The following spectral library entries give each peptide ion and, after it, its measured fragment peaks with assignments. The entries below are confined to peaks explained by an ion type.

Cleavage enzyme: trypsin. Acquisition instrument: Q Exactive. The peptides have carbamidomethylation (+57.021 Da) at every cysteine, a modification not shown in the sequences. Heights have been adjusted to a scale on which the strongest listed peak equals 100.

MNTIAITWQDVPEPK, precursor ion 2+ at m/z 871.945
(244.1662 100) = y2
(470.2626 82) = y4
(246.0913 49) = b2
(347.1382 43) = b3
(329.1288 42) = b3-H2O
(1283.6554 25) = y11
(104.0535 22) = Imm-M
(1099.5428 22) = y9
(129.1028 18) = y1-H2O
(569.3340 18) = y5
(198.0880 14) = internal NT-H2O
(216.0990 13) = internal NT
(187.1443 13) = internal TI-CO
(226.1559 13) = y2-H2O
(159.0923 13) = Imm-W
(286.1767 11) = internal TIA
(147.1134 11) = y1
(227.1033 11) = internal PE
(531.2236 9) = internal TWQD
(400.2216 9) = internal NTIA
(430.1721 9) = internal WQD
(288.1345 9) = internal TW
(229.0651 8) = b2-NH3
(355.1976 8) = y3-H2O
(185.1288 8) = internal IA
(169.1344 7) = internal VP-CO
(343.1615 7) = internal QDV
(215.1397 7) = internal TI
(101.0713 7) = Imm-Q
(998.4889 7) = y8
(197.1292 6) = internal VP
Reliability: almost certain

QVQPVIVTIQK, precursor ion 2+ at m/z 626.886
(200.1400 100) = a2
(129.1029 73) = y1-H2O
(310.2137 59) = internal PVI
(228.1349 49) = b2
(147.1131 48) = y1
(489.3059 43) = y4
(897.5770 42) = y8
(258.1451 42) = y2-NH3
(210.1243 42) = b2-H2O
(338.1820 35) = b3-H2O
(211.1086 33) = b2-NH3
(130.0869 31) = y1-NH3
(339.1649 29) = b3-NH3
(275.1729 29) = y2
(257.1613 27) = y2-H2O
(588.3732 26) = y5
(296.1979 25) = internal IVT-H2O
(701.4557 24) = y6
(510.3281 22) = internal PVIVT
(314.2076 17) = internal IVT
Reliability: almost certain

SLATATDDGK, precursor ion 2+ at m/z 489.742
(173.1291 100) = a2
(201.1239 28) = b2
(129.1025 24) = y1-H2O
(204.1349 20) = y2
(535.2397 13) = y5
(319.1618 12) = y3
(778.3653 10) = y8
(606.2738 9) = y6
(434.1895 8) = y4
(707.3224 8) = y7
(173.0940 7) = internal AT
(147.1130 6) = y1
(145.0977 6) = internal AT-CO
(130.0864 4) = y1-NH3
(155.0814 4) = internal AT-H2O
(332.1091 3) = internal TDD
(186.1237 3) = y2-H2O
(760.3463 3) = y8-H2O
Reliability: almost certain

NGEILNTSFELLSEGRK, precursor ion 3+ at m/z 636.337
(120.0814 100) = Imm-F
(301.1144 89) = b3
(172.0725 81) = b2
(576.3126 77) = y5
(802.4768 73) = y7
(689.3973 65) = y6
(1078.5906 61) = y9
(931.5228 52) = y8
(102.0558 49) = Imm-E
(129.1026 47) = y1-H2O
(1165.6178 43) = y10
(360.2361 30) = y3
(228.1350 29) = internal LN
(1266.6628 27) = y11
(284.0870 25) = b3-NH3
(1493.7874 23) = y13
(147.1133 23) = y1
(216.0985 22) = internal NT
(277.1187 21) = internal FE
Reliability: almost certain